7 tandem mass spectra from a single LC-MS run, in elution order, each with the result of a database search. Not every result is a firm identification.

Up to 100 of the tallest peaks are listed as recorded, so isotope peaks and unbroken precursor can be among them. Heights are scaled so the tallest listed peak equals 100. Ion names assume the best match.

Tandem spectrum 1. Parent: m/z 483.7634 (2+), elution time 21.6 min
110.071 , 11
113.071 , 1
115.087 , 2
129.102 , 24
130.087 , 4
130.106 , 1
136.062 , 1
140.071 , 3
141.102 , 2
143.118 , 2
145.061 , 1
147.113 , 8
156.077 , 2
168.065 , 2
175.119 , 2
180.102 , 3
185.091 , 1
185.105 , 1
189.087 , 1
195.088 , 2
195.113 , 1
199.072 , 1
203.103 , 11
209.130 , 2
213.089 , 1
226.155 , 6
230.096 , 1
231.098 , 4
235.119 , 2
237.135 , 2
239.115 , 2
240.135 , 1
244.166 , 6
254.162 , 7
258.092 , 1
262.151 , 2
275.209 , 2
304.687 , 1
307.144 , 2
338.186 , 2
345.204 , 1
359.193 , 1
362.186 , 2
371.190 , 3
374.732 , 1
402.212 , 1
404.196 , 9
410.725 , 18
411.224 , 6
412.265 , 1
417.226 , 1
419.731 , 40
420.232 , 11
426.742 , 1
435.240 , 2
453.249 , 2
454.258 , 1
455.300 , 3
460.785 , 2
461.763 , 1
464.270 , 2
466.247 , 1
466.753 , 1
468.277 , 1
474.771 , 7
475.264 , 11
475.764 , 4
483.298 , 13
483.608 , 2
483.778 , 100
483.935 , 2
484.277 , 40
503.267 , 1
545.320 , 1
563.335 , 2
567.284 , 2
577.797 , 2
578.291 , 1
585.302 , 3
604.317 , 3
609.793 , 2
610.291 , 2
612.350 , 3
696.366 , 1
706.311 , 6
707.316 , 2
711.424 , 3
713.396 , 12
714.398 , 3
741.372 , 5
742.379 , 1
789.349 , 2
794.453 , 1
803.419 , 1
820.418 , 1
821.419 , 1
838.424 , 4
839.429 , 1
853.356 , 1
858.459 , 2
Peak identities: y1 147.11, y2 307.14, y3 404.20, y4 503.27, y5 604.32, y6 741.37, y6^2 371.19, y7 838.42, b2 226.16, b5 563.34, b7 820.42, y1-H2O 129.10, y1-NH3 130.09, y6-H2O^2 362.19, b2-NH3 209.13, b3-H2O 345.20, b5-H2O 545.32, internal HTV 338.19, imm H 110.07, y1-H2O isotope 130.11, y6 isotope 742.38, b7 isotope 821.42, y7 isotope 839.43
Interpretation: KPHTVPC[+57.0215]K
ID confidence: secure
Next best: -

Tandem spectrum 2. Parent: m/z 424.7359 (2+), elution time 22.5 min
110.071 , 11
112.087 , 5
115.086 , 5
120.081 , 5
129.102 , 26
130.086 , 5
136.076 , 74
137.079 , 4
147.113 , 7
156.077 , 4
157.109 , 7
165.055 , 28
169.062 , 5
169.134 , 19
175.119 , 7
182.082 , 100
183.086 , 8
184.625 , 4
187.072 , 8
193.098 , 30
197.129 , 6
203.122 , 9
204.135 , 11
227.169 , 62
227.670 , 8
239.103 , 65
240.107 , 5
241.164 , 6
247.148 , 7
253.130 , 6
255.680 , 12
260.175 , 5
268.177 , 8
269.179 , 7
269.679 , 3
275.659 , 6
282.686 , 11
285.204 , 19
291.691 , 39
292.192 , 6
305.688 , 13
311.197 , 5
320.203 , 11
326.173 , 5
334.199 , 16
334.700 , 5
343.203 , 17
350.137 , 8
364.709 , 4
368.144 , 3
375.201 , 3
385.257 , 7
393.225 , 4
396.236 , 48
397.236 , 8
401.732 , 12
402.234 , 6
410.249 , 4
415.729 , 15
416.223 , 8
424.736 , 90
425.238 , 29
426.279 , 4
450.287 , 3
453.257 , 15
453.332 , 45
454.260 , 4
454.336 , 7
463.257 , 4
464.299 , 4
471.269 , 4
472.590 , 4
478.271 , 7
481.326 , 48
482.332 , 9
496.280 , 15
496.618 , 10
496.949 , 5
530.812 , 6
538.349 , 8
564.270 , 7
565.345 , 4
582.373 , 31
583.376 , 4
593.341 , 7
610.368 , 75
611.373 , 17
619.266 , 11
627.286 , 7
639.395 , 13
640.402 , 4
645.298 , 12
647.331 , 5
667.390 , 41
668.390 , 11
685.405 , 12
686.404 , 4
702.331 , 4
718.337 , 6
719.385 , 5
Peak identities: y1 182.08, y2 239.10, y3 368.14, y5 564.27, b2 285.20, b4 481.33, b4^2 241.16, b5 610.37, b5^2 305.69, b6 667.39, b6^2 334.20, y3-H2O 350.14, b2-NH3 268.18, b4-NH3 464.30, b5-NH3 593.34, a4 453.33, a5 582.37, a6 639.40, precursor-H2O^2 415.73, precursor-NH3^2 416.22, precursor^2 424.74, internal EG-H2O 169.06, internal PV-CO 169.13, internal EG 187.07, internal PV 197.13, internal PVE 326.17, imm R-NH3 112.09, imm Y 136.08, imm Y isotope 137.08, y1 isotope 183.09, y2 isotope 240.11, b6^2 isotope 334.70, precursor^2 isotope 425.24, a4 isotope 454.34, b4 isotope 482.33, a5 isotope 583.38, b5 isotope 611.37, a6 isotope 640.40, b6 isotope 668.39
Interpretation: RKPVEGY
ID confidence: favoured
Next best: -

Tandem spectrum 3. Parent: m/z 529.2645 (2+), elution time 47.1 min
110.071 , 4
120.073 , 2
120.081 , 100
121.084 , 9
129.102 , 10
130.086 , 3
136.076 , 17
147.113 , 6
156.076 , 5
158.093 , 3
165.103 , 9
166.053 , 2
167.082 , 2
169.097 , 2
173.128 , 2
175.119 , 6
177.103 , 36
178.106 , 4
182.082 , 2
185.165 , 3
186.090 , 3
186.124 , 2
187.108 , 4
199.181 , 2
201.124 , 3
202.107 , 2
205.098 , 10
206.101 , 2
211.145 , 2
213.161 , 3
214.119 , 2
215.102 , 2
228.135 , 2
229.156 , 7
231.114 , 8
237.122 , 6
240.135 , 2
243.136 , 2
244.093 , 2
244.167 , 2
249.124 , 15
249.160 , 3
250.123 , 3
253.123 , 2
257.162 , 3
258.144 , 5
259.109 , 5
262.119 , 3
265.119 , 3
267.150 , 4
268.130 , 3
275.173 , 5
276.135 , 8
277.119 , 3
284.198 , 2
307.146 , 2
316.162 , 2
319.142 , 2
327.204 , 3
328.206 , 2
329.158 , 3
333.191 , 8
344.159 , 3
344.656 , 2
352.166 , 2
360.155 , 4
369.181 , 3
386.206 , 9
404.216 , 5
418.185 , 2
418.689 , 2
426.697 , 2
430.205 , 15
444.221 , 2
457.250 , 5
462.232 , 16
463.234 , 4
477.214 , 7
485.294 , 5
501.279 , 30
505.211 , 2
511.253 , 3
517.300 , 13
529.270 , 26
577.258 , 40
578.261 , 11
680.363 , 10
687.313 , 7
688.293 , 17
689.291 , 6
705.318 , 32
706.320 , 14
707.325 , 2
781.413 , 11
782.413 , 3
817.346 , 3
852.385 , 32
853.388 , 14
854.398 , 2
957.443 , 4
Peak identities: y1 147.11, y2 275.17, y3 404.22, y4 517.30, y5 680.36, y6 781.41, b2 277.12, y1-H2O 129.10, y1-NH3 130.09, y2-H2O 257.16, y2-NH3 258.14, y3-H2O 386.21, b2-H2O 259.11, b3-H2O 360.16, a2 249.12, imm F 120.08, imm Y 136.08, imm F isotope 121.08, y6 isotope 782.41
Interpretation: EFTYIEQK
ID confidence: probable
Next best: -

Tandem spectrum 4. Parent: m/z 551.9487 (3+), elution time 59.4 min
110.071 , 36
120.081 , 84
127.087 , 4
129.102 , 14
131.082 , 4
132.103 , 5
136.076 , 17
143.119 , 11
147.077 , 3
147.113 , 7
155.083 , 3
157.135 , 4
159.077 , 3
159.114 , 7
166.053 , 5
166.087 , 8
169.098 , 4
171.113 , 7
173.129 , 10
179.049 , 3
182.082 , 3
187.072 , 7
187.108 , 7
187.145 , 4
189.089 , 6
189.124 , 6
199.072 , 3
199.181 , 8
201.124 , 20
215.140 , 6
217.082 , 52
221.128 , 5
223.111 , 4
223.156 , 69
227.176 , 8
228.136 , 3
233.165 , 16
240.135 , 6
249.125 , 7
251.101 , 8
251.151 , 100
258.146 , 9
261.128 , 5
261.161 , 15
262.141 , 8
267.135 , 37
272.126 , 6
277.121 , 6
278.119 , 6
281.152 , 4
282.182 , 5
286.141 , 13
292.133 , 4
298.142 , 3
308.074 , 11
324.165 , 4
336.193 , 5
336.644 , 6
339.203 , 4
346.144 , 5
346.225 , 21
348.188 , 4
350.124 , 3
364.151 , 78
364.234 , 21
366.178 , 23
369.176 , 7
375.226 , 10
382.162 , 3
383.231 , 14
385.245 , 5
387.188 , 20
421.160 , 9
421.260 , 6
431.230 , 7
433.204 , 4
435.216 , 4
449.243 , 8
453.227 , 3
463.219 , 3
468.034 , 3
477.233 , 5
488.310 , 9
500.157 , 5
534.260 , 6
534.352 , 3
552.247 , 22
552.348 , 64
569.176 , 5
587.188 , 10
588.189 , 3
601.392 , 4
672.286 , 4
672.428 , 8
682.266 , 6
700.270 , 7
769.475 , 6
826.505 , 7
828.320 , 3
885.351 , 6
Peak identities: y1 147.11, y2 262.14, y3 375.23, y4 488.31, y5 601.39, y6 672.43, y7 769.48, y7^2 385.25, y8 826.51, b4 500.16, b5 587.19, b6 700.27, b7 828.32, b8 885.35, y1-H2O 129.10, b5-H2O 569.18, b6-H2O 682.27, imm H 110.07, b5 isotope 588.19
Interpretation: SC[+57.0215]DHSIQGPAIIIDK
ID confidence: probable
Next best: -

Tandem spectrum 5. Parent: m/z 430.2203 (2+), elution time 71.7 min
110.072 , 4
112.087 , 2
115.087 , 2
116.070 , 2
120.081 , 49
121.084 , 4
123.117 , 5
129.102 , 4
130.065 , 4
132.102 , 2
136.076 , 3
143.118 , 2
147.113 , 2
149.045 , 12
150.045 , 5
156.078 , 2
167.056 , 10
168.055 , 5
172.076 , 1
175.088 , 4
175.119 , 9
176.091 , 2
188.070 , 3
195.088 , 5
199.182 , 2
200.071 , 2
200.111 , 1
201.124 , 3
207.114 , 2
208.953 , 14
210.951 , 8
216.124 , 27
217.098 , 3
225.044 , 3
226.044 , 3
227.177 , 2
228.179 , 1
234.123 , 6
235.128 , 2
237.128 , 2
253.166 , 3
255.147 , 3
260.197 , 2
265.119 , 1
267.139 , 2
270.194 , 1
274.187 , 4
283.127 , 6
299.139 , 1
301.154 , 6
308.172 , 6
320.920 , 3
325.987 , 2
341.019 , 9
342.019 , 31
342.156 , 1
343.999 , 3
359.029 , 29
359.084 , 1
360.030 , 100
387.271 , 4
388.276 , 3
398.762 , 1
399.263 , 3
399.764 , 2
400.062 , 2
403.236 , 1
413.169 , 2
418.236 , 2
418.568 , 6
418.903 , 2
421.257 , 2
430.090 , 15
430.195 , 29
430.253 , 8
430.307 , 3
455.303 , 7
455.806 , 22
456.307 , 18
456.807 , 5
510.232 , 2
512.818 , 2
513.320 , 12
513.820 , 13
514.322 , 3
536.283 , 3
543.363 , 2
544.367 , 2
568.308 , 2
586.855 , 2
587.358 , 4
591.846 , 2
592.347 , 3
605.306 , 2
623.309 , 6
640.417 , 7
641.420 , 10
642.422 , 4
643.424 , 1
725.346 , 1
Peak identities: y2 237.13, b2 195.09, b3 308.17, b4 421.26, b5 536.28, b6 623.31, b6-H2O 605.31, imm H 110.07, imm F 120.08, imm F isotope 121.08
Interpretation: GHLLDSFA
ID confidence: uncertain
Next best: -

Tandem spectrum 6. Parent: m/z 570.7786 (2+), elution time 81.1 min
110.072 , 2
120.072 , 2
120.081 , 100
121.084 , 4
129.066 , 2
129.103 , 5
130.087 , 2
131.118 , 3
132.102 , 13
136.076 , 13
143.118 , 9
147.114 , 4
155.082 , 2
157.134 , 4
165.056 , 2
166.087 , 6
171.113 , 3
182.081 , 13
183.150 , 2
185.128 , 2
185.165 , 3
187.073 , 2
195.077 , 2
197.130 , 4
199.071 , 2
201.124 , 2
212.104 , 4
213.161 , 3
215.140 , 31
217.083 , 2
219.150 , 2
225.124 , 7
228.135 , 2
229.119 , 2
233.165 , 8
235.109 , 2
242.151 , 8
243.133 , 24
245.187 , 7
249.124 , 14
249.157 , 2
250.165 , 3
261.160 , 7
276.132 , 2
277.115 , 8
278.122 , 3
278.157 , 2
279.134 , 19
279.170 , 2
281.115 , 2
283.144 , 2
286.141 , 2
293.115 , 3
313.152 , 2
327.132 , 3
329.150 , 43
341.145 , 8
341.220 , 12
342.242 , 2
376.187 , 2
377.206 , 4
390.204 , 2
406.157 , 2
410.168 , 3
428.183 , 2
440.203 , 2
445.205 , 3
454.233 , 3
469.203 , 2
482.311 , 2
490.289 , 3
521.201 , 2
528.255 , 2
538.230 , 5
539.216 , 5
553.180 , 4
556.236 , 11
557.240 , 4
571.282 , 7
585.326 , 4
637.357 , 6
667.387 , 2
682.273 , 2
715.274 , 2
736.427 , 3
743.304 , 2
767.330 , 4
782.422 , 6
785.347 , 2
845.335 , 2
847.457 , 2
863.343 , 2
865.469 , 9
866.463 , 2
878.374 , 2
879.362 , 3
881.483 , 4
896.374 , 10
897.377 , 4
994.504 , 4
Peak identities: y1 132.10, y2 245.19, y6 585.33, b2 212.10, b3 327.13, b4 428.18, b5 556.24, b8 767.33, b9 896.37, b2-NH3 195.08, b4-H2O 410.17, b5-H2O 538.23, b5-NH3 539.22, b9-H2O 878.37, b5 isotope 557.24, b9 isotope 897.38
Interpretation: NPDTQPGGELL
ID confidence: favoured
Next best: -

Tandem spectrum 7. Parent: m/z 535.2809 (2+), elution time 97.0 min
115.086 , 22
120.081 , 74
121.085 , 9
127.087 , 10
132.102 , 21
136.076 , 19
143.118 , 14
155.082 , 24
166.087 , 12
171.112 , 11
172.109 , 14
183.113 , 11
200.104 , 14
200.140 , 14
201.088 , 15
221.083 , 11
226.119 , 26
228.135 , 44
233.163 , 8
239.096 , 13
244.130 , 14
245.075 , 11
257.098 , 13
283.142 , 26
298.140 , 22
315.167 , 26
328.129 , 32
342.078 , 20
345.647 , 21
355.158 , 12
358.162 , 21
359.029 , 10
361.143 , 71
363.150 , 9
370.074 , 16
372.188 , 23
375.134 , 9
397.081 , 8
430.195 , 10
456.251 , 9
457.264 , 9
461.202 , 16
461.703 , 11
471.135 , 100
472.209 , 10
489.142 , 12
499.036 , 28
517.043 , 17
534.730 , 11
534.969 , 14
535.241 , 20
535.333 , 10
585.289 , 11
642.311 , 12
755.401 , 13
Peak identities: y3 315.17, y4 372.19, b2 228.14, b4 456.25, b5 585.29, b7 755.40, y2-H2O 200.10, y2-NH3 201.09, y3-NH3 298.14, y4-NH3 355.16, a2 200.14
Interpretation: LNIDEIGPQA
ID confidence: secure
Next best: -

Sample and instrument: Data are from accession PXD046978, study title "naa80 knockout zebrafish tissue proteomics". Taxonomy: Danio rerio. Conditions of this sample: material: gut; genotype: wild type. The sample was digested using trypsin. The measurements used Orbitrap Exploris 480 as the mass spectrometer and HCD for fragmentation.